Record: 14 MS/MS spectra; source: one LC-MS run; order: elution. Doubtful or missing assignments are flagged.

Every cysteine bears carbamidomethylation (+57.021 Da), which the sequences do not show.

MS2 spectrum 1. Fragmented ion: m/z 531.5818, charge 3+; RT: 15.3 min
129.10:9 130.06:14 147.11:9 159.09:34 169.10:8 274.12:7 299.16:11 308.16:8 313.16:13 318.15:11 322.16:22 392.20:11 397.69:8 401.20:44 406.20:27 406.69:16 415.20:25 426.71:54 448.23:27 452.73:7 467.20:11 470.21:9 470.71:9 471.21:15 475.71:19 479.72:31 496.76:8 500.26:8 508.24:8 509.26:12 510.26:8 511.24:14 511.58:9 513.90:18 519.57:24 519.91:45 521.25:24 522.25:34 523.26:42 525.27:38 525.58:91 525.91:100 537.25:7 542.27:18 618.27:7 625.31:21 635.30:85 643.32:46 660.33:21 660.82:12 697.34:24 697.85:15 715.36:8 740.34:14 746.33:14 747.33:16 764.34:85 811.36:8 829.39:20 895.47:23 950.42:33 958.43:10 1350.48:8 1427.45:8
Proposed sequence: ERQQTWENGTSEK (confident)
Mods: none | Molecular formula: C65H101N21O26
Fragment assignments:
129.10 9 y1-H2O
130.06 14 ?
147.11 9 y1
159.09 34 Imm-W
169.10 8 ?
274.12 7 ?
299.16 11 ?
308.16 8 ?
313.16 13 b5-H2O^2
318.15 11 y6^2
322.16 22 b5^2
392.20 11 ?
397.69 8 ?
401.20 44 ?
406.20 27 b6-H2O^2
406.69 16 b6-NH3^2
415.20 25 b6^2
426.71 54 ?
448.23 27 ?
452.73 7 ?
467.20 11 y8-NH3^2
470.21 9 ?
470.71 9 b7-H2O^2
471.21 15 b7-NH3^2
475.71 19 y8^2
479.72 31 b7^2
496.76 8 ?
500.26 8 ?
508.24 8 ?
509.26 12 ?
510.26 8 ?
511.24 14 ?
511.58 9 ?
513.90 18 ?
519.57 24 ?
519.91 45 ?
521.25 24 y5
522.25 34 ?
523.26 42 ?
525.27 38 ?
525.58 91 prec-H2O^3
525.91 100 prec-H2O^3 isotope
537.25 7 ?
542.27 18 b4
618.27 7 y6-NH3
625.31 21 b5-H2O
635.30 85 y6
643.32 46 b5
660.33 21 ?
660.82 12 ?
697.34 24 ?
697.85 15 ?
715.36 8 ?
740.34 14 ?
746.33 14 y7-H2O
747.33 16 y7-NH3
764.34 85 y7
811.36 8 ?
829.39 20 b6
895.47 23 ?
950.42 33 y8
958.43 10 b7
1350.48 8 ?
1427.45 8 ?

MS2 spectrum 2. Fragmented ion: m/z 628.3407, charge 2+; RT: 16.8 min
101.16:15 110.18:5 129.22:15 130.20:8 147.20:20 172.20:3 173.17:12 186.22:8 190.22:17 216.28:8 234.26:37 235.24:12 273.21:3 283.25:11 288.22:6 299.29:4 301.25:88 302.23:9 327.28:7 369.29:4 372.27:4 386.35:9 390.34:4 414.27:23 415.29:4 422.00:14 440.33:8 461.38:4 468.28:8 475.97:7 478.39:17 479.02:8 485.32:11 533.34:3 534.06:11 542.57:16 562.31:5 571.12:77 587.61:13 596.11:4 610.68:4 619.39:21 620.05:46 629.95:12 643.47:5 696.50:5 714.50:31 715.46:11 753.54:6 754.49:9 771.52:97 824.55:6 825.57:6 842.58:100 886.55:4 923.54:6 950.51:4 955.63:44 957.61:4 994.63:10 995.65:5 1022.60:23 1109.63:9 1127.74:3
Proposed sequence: DGQLAGPRAGVSK (possible)
Fragment assignments:
101.16 15 ?
110.18 5 ?
129.22 15 ?
130.20 8 ?
147.20 20 ?
172.20 3 ?
173.17 12 ?
186.22 8 ?
190.22 17 ?
216.28 8 ?
234.26 37 ?
235.24 12 ?
273.21 3 ?
283.25 11 ?
288.22 6 ?
299.29 4 ?
301.25 88 ?
302.23 9 ?
327.28 7 ?
369.29 4 ?
372.27 4 ?
386.35 9 ?
390.34 4 ?
414.27 23 ?
415.29 4 ?
422.00 14 ?
440.33 8 ?
461.38 4 ?
468.28 8 ?
475.97 7 ?
478.39 17 ?
479.02 8 ?
485.32 11 ?
533.34 3 ?
534.06 11 ?
542.57 16 ?
562.31 5 y12-NH3^2
571.12 77 ?
587.61 13 ?
596.11 4 ?
610.68 4 ?
619.39 21 ?
620.05 46 ?
629.95 12 ?
643.47 5 ?
696.50 5 ?
714.50 31 ?
715.46 11 ?
753.54 6 ?
754.49 9 ?
771.52 97 ?
824.55 6 ?
825.57 6 ?
842.58 100 ?
886.55 4 ?
923.54 6 ?
950.51 4 ?
955.63 44 ?
957.61 4 ?
994.63 10 ?
995.65 5 ?
1022.60 23 ?
1109.63 9 ?
1127.74 3 ?

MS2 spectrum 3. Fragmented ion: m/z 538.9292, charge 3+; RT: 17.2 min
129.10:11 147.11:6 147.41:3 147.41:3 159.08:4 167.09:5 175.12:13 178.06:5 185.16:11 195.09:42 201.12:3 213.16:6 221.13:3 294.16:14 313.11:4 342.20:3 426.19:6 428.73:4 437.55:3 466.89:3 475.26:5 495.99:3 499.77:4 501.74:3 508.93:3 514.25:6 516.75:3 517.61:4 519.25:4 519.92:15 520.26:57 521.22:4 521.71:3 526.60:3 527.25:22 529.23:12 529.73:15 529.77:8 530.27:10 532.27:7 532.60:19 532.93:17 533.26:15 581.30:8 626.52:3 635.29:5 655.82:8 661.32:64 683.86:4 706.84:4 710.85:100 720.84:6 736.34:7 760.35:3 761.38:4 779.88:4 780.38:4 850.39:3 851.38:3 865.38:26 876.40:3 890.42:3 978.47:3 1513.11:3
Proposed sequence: GHVCYLGVCRTHR (probable)
Mods: only the fixed ones | Molecular formula: C67H107N25O18S2
Fragment assignments:
129.10 11 ?
147.11 6 ?
147.41 3 ?
147.41 3 ?
159.08 4 ?
167.09 5 a2
175.12 13 y1
178.06 5 ?
185.16 11 ?
195.09 42 b2
201.12 3 ?
213.16 6 ?
221.13 3 ?
294.16 14 b3
313.11 4 ?
342.20 3 ?
426.19 6 ?
428.73 4 ?
437.55 3 ?
466.89 3 ?
475.26 5 ?
495.99 3 ?
499.77 4 y8^2
501.74 3 ?
508.93 3 ?
514.25 6 ?
516.75 3 ?
517.61 4 ?
519.25 4 ?
519.92 15 y12^3
520.26 57 ?
521.22 4 ?
521.71 3 ?
526.60 3 ?
527.25 22 ?
529.23 12 ?
529.73 15 ?
529.77 8 ?
530.27 10 ?
532.27 7 ?
532.60 19 ?
532.93 17 ?
533.26 15 ?
581.30 8 y9^2
626.52 3 ?
635.29 5 ?
655.82 8 ?
661.32 64 y10^2
683.86 4 ?
706.84 4 ?
710.85 100 y11^2
720.84 6 b12^2
736.34 7 ?
760.35 3 ?
761.38 4 ?
779.88 4 ?
780.38 4 ?
850.39 3 ?
851.38 3 ?
865.38 26 ?
876.40 3 ?
890.42 3 ?
978.47 3 ?
1513.11 3 ?

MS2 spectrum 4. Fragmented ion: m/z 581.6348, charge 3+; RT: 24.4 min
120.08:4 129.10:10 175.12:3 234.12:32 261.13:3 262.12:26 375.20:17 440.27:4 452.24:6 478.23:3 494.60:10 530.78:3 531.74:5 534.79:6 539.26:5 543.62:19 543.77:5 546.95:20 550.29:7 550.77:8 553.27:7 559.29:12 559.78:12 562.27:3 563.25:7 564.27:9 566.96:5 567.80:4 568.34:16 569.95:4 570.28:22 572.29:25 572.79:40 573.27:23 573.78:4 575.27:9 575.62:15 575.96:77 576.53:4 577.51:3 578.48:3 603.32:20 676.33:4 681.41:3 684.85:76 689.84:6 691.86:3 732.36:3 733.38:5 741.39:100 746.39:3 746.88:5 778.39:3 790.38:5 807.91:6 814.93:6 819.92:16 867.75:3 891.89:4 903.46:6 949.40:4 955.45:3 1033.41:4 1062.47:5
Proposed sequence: NFIYHCNLIQHRK (confident)
Mods: only the fixed ones | Molecular formula: C78H119N25O19S
Fragment assignments:
120.08 4 Imm-F
129.10 10 y1-H2O
175.12 3 ?
234.12 32 a2
261.13 3 ?
262.12 26 b2
375.20 17 b3
440.27 4 y3
452.24 6 ?
478.23 3 ?
494.60 10 y11^3
530.78 3 ?
531.74 5 b8^2
534.79 6 y8^2
539.26 5 ?
543.62 19 y12^3
543.77 5 ?
546.95 20 ?
550.29 7 ?
550.77 8 ?
553.27 7 ?
559.29 12 ?
559.78 12 ?
562.27 3 ?
563.25 7 ?
564.27 9 ?
566.96 5 ?
567.80 4 ?
568.34 16 y4
569.95 4 ?
570.28 22 ?
572.29 25 ?
572.79 40 ?
573.27 23 ?
573.78 4 ?
575.27 9 ?
575.62 15 prec-H2O^3
575.96 77 prec-NH3^3
576.53 4 ?
577.51 3 ?
578.48 3 ?
603.32 20 y9^2
676.33 4 y10-NH3^2
681.41 3 y5
684.85 76 y10^2
689.84 6 ?
691.86 3 ?
732.36 3 ?
733.38 5 ?
741.39 100 y11^2
746.39 3 ?
746.88 5 ?
778.39 3 ?
790.38 5 b12-NH3^2
807.91 6 ?
814.93 6 y12^2
819.92 16 ?
867.75 3 ?
891.89 4 ?
903.46 6 ?
949.40 4 b7
955.45 3 ?
1033.41 4 ?
1062.47 5 b8

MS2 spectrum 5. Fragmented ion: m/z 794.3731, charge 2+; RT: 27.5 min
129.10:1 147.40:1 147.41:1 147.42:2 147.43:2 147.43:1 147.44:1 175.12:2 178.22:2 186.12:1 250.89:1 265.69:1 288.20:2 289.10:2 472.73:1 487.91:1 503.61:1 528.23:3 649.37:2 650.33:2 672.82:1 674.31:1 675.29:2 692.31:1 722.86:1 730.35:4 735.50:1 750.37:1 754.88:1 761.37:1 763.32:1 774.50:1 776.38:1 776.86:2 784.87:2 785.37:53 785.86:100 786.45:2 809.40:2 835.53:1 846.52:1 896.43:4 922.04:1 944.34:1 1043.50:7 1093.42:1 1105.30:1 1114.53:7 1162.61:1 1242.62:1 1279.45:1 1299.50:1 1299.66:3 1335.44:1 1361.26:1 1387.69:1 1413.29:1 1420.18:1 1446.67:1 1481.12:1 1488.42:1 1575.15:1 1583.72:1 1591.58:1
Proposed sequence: QCGKAFSCPTYLR (confident)
Mods: only the fixed ones | Molecular formula: C68H106N20O20S2
Fragment assignments:
129.10 1 ?
147.40 1 ?
147.41 1 ?
147.42 2 ?
147.43 2 ?
147.43 1 ?
147.44 1 ?
175.12 2 y1
178.22 2 ?
186.12 1 int(GK)
250.89 1 ?
265.69 1 ?
288.20 2 y2
289.10 2 b2
472.73 1 ?
487.91 1 ?
503.61 1 ?
528.23 3 b5-NH3
649.37 2 y5
650.33 2 y11^2
672.82 1 ?
674.31 1 b6-H2O
675.29 2 b6-NH3
692.31 1 b6
722.86 1 ?
730.35 4 y12^2
735.50 1 ?
750.37 1 ?
754.88 1 ?
761.37 1 ?
763.32 1 ?
774.50 1 ?
776.38 1 ?
776.86 2 ?
784.87 2 ?
785.37 53 prec-H2O^2
785.86 100 prec-NH3^2
786.45 2 ?
809.40 2 y6
835.53 1 ?
846.52 1 ?
896.43 4 y7
922.04 1 ?
944.34 1 ?
1043.50 7 y8
1093.42 1 ?
1105.30 1 ?
1114.53 7 y9
1162.61 1 ?
1242.62 1 y10
1279.45 1 ?
1299.50 1 ?
1299.66 3 y11
1335.44 1 ?
1361.26 1 ?
1387.69 1 ?
1413.29 1 ?
1420.18 1 ?
1446.67 1 ?
1481.12 1 ?
1488.42 1 ?
1575.15 1 ?
1583.72 1 ?
1591.58 1 ?

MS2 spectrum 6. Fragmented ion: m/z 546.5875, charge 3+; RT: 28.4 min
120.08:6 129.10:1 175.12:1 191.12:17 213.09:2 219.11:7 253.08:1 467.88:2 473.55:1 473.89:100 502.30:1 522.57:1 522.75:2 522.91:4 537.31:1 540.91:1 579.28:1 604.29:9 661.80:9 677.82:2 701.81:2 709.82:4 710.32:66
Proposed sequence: AFPDYSSCLRHER (probable)
Mods: only the fixed ones | Molecular formula: C70H104N22O22S
Fragment assignments:
120.08 6 Imm-F
129.10 1 ?
175.12 1 y1
191.12 17 a2
213.09 2 int(PD)
219.11 7 b2
253.08 1 ?
467.88 2 ?
473.55 1 ?
473.89 100 y11^3
502.30 1 ?
522.57 1 ?
522.75 2 y8^2
522.91 4 y12^3
537.31 1 ?
540.91 1 prec-NH3^3
579.28 1 ?
604.29 9 y9^2
661.80 9 y10^2
677.82 2 ?
701.81 2 y11-NH3^2
709.82 4 ?
710.32 66 y11^2

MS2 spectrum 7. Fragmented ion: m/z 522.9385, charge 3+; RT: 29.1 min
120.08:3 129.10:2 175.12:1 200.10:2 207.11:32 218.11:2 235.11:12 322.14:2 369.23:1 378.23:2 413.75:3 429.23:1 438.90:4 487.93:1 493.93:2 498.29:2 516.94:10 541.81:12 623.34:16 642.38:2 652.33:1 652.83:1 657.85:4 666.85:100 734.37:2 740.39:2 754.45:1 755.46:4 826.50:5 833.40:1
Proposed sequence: SFSYSATLRIHER (confident)
Mods: none | Molecular formula: C69H107N21O21
Fragment assignments:
120.08 3 Imm-F
129.10 2 ?
175.12 1 y1
200.10 2 ?
207.11 32 a2
218.11 2 ?
235.11 12 b2
322.14 2 b3
369.23 1 ?
378.23 2 ?
413.75 3 ?
429.23 1 ?
438.90 4 ?
487.93 1 ?
493.93 2 y12^3
498.29 2 y8^2
516.94 10 prec-H2O^3
541.81 12 y9^2
623.34 16 y10^2
642.38 2 ?
652.33 1 ?
652.83 1 ?
657.85 4 y11-H2O^2
666.85 100 y11^2
734.37 2 ?
740.39 2 y12^2
754.45 1 ?
755.46 4 ?
826.50 5 ?
833.40 1 ?

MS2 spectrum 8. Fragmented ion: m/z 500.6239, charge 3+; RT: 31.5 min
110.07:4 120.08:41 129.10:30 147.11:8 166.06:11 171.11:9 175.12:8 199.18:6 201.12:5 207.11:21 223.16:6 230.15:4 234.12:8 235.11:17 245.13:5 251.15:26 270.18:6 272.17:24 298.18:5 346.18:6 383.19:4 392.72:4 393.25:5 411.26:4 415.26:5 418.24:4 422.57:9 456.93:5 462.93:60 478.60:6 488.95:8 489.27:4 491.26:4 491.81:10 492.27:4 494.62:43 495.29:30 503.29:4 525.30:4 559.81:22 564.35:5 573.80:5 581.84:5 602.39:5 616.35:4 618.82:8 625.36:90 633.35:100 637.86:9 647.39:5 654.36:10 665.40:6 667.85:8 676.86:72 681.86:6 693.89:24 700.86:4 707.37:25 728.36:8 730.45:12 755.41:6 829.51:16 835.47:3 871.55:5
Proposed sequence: IHSLLTKGFINEK (confident)
Mods: none | Molecular formula: C69H114N18O19
Fragment assignments:
110.07 4 Imm-H
120.08 41 Imm-F
129.10 30 y1-H2O
147.11 8 y1
166.06 11 ?
171.11 9 ?
175.12 8 ?
199.18 6 ?
201.12 5 ?
207.11 21 ?
223.16 6 a2
230.15 4 ?
234.12 8 ?
235.11 17 ?
245.13 5 ?
251.15 26 b2
270.18 6 ?
272.17 24 ?
298.18 5 ?
346.18 6 ?
383.19 4 ?
392.72 4 ?
393.25 5 ?
411.26 4 ?
415.26 5 ?
418.24 4 y7^2
422.57 9 ?
456.93 5 ?
462.93 60 y12^3
478.60 6 ?
488.95 8 ?
489.27 4 ?
491.26 4 ?
491.81 10 ?
492.27 4 ?
494.62 43 prec-H2O^3
495.29 30 ?
503.29 4 y4
525.30 4 y9^2
559.81 22 ?
564.35 5 b5
573.80 5 ?
581.84 5 y10^2
602.39 5 ?
616.35 4 y11-H2O^2
618.82 8 ?
625.36 90 y11^2
633.35 100 ?
637.86 9 ?
647.39 5 b6-H2O
654.36 10 ?
665.40 6 b6
667.85 8 ?
676.86 72 ?
681.86 6 ?
693.89 24 y12^2
700.86 4 ?
707.37 25 y6
728.36 8 ?
730.45 12 ?
755.41 6 ?
829.51 16 ?
835.47 3 y7
871.55 5 ?

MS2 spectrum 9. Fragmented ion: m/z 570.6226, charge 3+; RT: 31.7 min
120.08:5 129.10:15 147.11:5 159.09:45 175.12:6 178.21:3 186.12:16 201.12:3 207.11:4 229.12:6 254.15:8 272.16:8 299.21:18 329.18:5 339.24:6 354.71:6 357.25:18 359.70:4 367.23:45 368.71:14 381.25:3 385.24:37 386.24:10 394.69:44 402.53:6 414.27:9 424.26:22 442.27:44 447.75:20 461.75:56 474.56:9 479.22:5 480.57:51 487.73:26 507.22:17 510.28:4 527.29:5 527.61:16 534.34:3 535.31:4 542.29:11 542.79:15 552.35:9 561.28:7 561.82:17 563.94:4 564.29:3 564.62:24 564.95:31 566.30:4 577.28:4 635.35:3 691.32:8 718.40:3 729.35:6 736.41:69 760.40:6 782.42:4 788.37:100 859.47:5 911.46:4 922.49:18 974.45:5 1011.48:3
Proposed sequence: ELRISHWPNECIR (probable)
Mods: only the fixed ones | Molecular formula: C74H116N24O21S
Fragment assignments:
120.08 5 ?
129.10 15 ?
147.11 5 ?
159.09 45 Imm-W
175.12 6 y1
178.21 3 ?
186.12 16 ?
201.12 3 int(IS)
207.11 4 ?
229.12 6 ?
254.15 8 ?
272.16 8 ?
299.21 18 ?
329.18 5 ?
339.24 6 ?
354.71 6 ?
357.25 18 ?
359.70 4 b6-H2O^2
367.23 45 ?
368.71 14 b6^2
381.25 3 ?
385.24 37 ?
386.24 10 ?
394.69 44 y6^2
402.53 6 ?
414.27 9 ?
424.26 22 ?
442.27 44 ?
447.75 20 ?
461.75 56 b7^2
474.56 9 ?
479.22 5 y7-NH3^2
480.57 51 ?
487.73 26 y7^2
507.22 17 ?
510.28 4 b8^2
527.29 5 ?
527.61 16 y12^3
534.34 3 ?
535.31 4 ?
542.29 11 ?
542.79 15 ?
552.35 9 ?
561.28 7 ?
561.82 17 ?
563.94 4 ?
564.29 3 ?
564.62 24 prec-H2O^3
564.95 31 prec-H2O^3 isotope
566.30 4 ?
577.28 4 y4
635.35 3 ?
691.32 8 y5
718.40 3 b6-H2O
729.35 6 ?
736.41 69 b6
760.40 6 ?
782.42 4 ?
788.37 100 y6
859.47 5 ?
911.46 4 ?
922.49 18 b7
974.45 5 y7
1011.48 3 ?

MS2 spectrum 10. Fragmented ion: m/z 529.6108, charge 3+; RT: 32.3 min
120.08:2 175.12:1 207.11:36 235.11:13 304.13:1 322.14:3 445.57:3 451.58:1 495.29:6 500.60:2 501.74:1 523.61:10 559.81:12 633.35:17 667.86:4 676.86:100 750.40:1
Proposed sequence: SFSFESALIRHHR (confident)
Mods: none | Molecular formula: C71H107N23O19
Fragment assignments:
120.08 2 Imm-F
175.12 1 y1
207.11 36 a2
235.11 13 b2
304.13 1 b3-H2O
322.14 3 b3
445.57 3 ?
451.58 1 y11^3
495.29 6 y8^2
500.60 2 y12^3
501.74 1 ?
523.61 10 prec-H2O^3
559.81 12 y9^2
633.35 17 y10^2
667.86 4 y11-H2O^2
676.86 100 y11^2
750.40 1 y12^2

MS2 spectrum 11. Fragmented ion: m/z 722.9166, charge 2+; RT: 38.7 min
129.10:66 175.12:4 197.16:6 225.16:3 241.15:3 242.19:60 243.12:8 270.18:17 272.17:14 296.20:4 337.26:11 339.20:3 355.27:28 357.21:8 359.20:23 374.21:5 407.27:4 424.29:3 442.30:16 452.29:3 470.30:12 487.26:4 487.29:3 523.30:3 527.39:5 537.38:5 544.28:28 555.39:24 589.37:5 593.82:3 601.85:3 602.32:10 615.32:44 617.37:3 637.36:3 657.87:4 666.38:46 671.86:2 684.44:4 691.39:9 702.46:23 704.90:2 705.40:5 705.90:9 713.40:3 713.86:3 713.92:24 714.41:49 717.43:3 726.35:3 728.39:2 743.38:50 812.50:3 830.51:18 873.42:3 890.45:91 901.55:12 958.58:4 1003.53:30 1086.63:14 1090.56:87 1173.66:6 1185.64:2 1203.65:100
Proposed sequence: LKLSLFQAGQSPR (confident)
Mods: none | Molecular formula: C65H109N19O18
Fragment assignments:
129.10 66 ?
175.12 4 y1
197.16 6 ?
225.16 3 b2-NH3
241.15 3 ?
242.19 60 b2
243.12 8 ?
270.18 17 ?
272.17 14 y2
296.20 4 ?
337.26 11 b3-H2O
339.20 3 ?
355.27 28 b3
357.21 8 ?
359.20 23 y3
374.21 5 ?
407.27 4 ?
424.29 3 b4-H2O
442.30 16 b4
452.29 3 ?
470.30 12 ?
487.26 4 y4
487.29 3 ?
523.30 3 ?
527.39 5 a5
537.38 5 b5-H2O
544.28 28 y5
555.39 24 b5
589.37 5 ?
593.82 3 y11-NH3^2
601.85 3 ?
602.32 10 y11^2
615.32 44 y6
617.37 3 ?
637.36 3 ?
657.87 4 y12-NH3^2
666.38 46 y12^2
671.86 2 ?
684.44 4 b6-H2O
691.39 9 ?
702.46 23 b6
704.90 2 ?
705.40 5 ?
705.90 9 ?
713.40 3 ?
713.86 3 ?
713.92 24 prec-H2O^2
714.41 49 ?
717.43 3 ?
726.35 3 y7-NH3
728.39 2 ?
743.38 50 y7
812.50 3 b7-H2O
830.51 18 b7
873.42 3 y8-NH3
890.45 91 y8
901.55 12 b8
958.58 4 b9
1003.53 30 y9
1086.63 14 b10
1090.56 87 y10
1173.66 6 b11
1185.64 2 y11-H2O
1203.65 100 y11

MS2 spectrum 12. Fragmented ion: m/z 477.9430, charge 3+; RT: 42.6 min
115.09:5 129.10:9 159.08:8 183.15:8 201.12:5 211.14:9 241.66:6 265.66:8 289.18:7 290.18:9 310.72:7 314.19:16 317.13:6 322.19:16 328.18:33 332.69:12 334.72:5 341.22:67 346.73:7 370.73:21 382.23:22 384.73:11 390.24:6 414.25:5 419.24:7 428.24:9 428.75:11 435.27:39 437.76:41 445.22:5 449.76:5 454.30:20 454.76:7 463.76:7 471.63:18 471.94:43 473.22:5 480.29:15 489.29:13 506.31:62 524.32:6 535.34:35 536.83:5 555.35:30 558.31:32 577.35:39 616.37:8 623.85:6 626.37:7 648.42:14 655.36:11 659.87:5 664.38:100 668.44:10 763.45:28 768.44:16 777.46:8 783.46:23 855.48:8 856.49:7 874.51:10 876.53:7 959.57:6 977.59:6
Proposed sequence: LKNAMPLSAAIFR (confident)
Mods: none | Molecular formula: C65H110N18O16S
Fragment assignments:
115.09 5 ?
129.10 9 ?
159.08 8 int(SA)
183.15 8 int(PL-CO)
201.12 5 int(LS)
211.14 9 int(PL)
241.66 6 ?
265.66 8 ?
289.18 7 y5^2
290.18 9 ?
310.72 7 ?
314.19 16 ?
317.13 6 int(NAM)
322.19 16 y2
328.18 33 b6^2
332.69 12 y6^2
334.72 5 ?
341.22 67 ?
346.73 7 ?
370.73 21 ?
382.23 22 ?
384.73 11 b7^2
390.24 6 ?
414.25 5 ?
419.24 7 b8-H2O^2
428.24 9 b8^2
428.75 11 y8-H2O^2
435.27 39 y3
437.76 41 y8^2
445.22 5 ?
449.76 5 ?
454.30 20 ?
454.76 7 b9-H2O^2
463.76 7 b9^2
471.63 18 ?
471.94 43 prec-H2O^3
473.22 5 ?
480.29 15 ?
489.29 13 ?
506.31 62 y4
524.32 6 ?
535.34 35 ?
536.83 5 ?
555.35 30 ?
558.31 32 b5
577.35 39 y5
616.37 8 ?
623.85 6 ?
626.37 7 ?
648.42 14 ?
655.36 11 b6
659.87 5 y12^2
664.38 100 y6
668.44 10 ?
763.45 28 ?
768.44 16 b7
777.46 8 y7
783.46 23 ?
855.48 8 b8
856.49 7 ?
874.51 10 y8
876.53 7 ?
959.57 6 ?
977.59 6 ?
Further peaks fit a co-eluting peptide: APRPLIDLTIPPK (3+), giving y3 341.22, y4 454.30, b5 535.34, y5 555.35, b6 648.42, y6 668.44, b7 763.45, y7 783.46, b8 876.53

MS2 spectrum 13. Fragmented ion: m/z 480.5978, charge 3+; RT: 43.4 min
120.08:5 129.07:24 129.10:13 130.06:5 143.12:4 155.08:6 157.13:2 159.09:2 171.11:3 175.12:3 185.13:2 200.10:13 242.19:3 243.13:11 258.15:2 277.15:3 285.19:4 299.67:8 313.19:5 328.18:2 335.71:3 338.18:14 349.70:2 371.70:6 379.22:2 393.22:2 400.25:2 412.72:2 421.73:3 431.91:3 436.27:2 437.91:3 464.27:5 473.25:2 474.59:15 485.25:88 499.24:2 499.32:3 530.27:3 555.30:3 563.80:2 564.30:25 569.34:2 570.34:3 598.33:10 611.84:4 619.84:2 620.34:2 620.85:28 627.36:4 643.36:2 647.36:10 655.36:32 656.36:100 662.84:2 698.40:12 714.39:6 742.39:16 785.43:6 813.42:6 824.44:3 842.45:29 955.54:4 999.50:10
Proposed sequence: GAALKWASGIFYR (confident)
Mods: none | Molecular formula: C69H102N18O16
Fragment assignments:
120.08 5 Imm-F
129.07 24 b2
129.10 13 ?
130.06 5 ?
143.12 4 int(GI-CO)
155.08 6 ?
157.13 2 int(AL-CO)
159.09 2 Imm-W
171.11 3 int(GI)
175.12 3 y1
185.13 2 int(AL)
200.10 13 b3
242.19 3 int(LK)
243.13 11 y3^2
258.15 2 int(SGI)
277.15 3 ?
285.19 4 a4
299.67 8 y4^2
313.19 5 b4
328.18 2 y5^2
335.71 3 ?
338.18 14 y2
349.70 2 b7^2
371.70 6 y6^2
379.22 2 ?
393.22 2 b8^2
400.25 2 ?
412.72 2 b9-H2O^2
421.73 3 b9^2
431.91 3 ?
436.27 2 ?
437.91 3 y11^3
464.27 5 ?
473.25 2 int(KWAS)
474.59 15 prec-H2O^3
485.25 88 y3
499.24 2 ?
499.32 3 ?
530.27 3 ?
555.30 3 y9-H2O^2
563.80 2 ?
564.30 25 y9^2
569.34 2 ?
570.34 3 ?
598.33 10 y4
611.84 4 y10-H2O^2
619.84 2 ?
620.34 2 ?
620.85 28 y10^2
627.36 4 b6
643.36 2 ?
647.36 10 y11-H2O^2
655.36 32 y5
656.36 100 y11^2
662.84 2 ?
698.40 12 b7
714.39 6 ?
742.39 16 y6
785.43 6 b8
813.42 6 y7
824.44 3 b9-H2O
842.45 29 b9
955.54 4 b10
999.50 10 y8

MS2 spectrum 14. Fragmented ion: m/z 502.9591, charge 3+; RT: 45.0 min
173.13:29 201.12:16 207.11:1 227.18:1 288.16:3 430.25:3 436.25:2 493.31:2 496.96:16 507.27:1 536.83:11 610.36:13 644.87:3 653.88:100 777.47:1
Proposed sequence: SLSFSTNLQKILR (probable)
Mods: none | Molecular formula: C67H115N19O20
Fragment assignments:
173.13 29 a2
201.12 16 b2
207.11 1 ?
227.18 1 int(IL)
288.16 3 b3
430.25 3 ?
436.25 2 y11^3
493.31 2 y8^2
496.96 16 prec-H2O^3
507.27 1 ?
536.83 11 y9^2
610.36 13 y10^2
644.87 3 y11-H2O^2
653.88 100 y11^2
777.47 1 ?

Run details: Sample details: run type: standard. Precursor fragmentation: HCD. The sample consists of synthetic peptides.